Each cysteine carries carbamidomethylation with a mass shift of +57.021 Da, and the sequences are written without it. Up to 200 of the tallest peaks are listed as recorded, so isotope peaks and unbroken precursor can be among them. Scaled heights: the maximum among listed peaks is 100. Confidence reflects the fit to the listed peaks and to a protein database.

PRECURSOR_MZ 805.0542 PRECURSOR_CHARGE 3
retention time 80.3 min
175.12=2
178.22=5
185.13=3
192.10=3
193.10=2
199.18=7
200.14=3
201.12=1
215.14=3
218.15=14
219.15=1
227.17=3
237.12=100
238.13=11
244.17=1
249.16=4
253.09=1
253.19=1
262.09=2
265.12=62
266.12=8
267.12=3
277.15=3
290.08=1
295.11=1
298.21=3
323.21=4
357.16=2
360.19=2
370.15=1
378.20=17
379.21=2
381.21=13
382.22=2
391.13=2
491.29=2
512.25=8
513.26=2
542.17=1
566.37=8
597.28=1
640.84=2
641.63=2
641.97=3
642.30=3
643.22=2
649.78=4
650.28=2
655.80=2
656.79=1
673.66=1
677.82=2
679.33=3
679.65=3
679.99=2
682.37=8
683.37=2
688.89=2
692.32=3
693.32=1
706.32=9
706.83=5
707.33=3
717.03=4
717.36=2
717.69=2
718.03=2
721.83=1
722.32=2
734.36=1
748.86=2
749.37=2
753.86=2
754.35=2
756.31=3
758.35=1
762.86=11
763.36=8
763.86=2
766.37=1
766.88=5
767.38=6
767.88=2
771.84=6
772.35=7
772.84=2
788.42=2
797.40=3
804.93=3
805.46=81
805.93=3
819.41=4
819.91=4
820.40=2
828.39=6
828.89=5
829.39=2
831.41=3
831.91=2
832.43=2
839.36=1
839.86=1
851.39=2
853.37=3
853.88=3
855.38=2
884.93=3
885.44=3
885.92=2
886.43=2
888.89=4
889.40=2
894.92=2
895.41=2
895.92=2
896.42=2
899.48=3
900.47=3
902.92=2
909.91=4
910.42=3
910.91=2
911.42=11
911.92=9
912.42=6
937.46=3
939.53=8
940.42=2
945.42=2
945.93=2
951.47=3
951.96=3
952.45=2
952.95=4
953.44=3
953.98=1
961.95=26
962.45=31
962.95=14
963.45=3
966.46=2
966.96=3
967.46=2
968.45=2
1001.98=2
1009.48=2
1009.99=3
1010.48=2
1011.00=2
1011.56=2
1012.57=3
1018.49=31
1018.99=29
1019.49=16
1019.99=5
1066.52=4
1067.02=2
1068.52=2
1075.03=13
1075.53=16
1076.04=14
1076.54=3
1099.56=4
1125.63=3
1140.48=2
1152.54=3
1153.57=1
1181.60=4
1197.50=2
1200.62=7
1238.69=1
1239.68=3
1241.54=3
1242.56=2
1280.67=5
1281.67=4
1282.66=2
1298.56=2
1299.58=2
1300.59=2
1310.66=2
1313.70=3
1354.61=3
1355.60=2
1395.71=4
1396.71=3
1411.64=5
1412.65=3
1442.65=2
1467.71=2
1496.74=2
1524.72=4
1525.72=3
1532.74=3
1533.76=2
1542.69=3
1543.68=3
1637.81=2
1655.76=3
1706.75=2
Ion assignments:
mz,ion
199.18,internal IL-CO
200.14,y2-H2O
201.12,y2-NH3
215.14,internal LT
218.15,y2
219.15,y2 M+1
227.17,internal IL
237.12,a2
238.13,a2 M+1
249.16,internal YI-CO
253.09,internal HD
262.09,internal TC
265.12,b2
266.12,b2 M+1
277.15,internal YI
290.08,internal CE
360.19,b3-H2O
378.20,b3
379.21,b3 M+1
381.21,y3
382.22,y3 M+1
391.13,internal TCE
491.29,b4
512.25,y4
513.26,y4 M+1
542.17,internal CEHD
640.84,y11^2
679.33,y17^3
682.37,y6
683.37,y6 M+1
734.36,b6-H2O
766.88,y13^2
767.38,y13^2 M+1
767.88,y13^2 M+2
797.40,y7
831.41,y14^2
831.91,y14^2 M+1
894.92,b15^2
902.92,y15-NH3^2
911.42,y15^2
911.92,y15^2 M+1
912.42,y15^2 M+2
951.47,b16^2
951.96,b16^2 M+1
952.95,y16-H2O^2
953.44,y16-NH3^2
961.95,y16^2
962.45,y16^2 M+1
962.95,y16^2 M+2
963.45,y16^2 M+3
1009.48,y17-H2O^2
1009.99,y17-NH3^2
1018.49,y17^2
1018.99,y17^2 M+1
1019.49,y17^2 M+2
1019.99,y17^2 M+3
1066.52,y18-NH3^2
1067.02,y18-NH3^2 M+1
1068.52,y9
1075.03,y18^2
1075.53,y18^2 M+1
1076.04,y18^2 M+2
1076.54,y18^2 M+3
1181.60,y10
1280.67,y11
1281.67,y11 M+1
1395.71,y12
1396.71,y12 M+1
1532.74,y13
Peptide matches:
1. TYILTCEHDVLRDDGIMYAK (confidence 99%)
Elemental formula: C105H165N27O34S2
Theoretical neutral mass: 2412.1454 Da
Explained intensity: 57%
Cleavages seen: 16 of 19
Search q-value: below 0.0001
From protein: Neutral cholesterol ester hydrolase 1 (NCEH1, Q6PIU2)
Protein's organism: Homo sapiens
Residues the ladder does not order: T1-Y2, R12-D13, A19-K20

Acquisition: Organism(s): Homo sapiens. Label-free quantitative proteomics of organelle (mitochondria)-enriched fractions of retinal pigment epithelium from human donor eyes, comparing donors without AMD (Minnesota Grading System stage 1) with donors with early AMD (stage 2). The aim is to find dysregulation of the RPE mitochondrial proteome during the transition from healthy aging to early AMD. Experimental condition: material: retinal pigment epithelium, organelle-enriched fraction; clinical group: no AMD (Minnesota Grading System stage 1). The proteins were cleaved with trypsin. Spectra from Orbitrap Fusion Lumos.